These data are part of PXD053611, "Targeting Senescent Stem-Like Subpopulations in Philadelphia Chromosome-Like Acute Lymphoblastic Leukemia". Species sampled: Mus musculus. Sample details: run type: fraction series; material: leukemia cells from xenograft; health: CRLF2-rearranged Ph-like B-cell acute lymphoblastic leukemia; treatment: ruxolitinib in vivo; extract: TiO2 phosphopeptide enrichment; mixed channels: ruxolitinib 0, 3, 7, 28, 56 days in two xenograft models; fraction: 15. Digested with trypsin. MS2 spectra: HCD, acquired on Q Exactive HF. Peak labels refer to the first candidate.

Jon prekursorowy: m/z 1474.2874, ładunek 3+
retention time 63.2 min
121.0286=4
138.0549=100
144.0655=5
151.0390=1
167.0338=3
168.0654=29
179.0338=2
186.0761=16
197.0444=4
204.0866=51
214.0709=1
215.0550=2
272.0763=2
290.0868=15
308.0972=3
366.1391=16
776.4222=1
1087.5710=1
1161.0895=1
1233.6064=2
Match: unidentified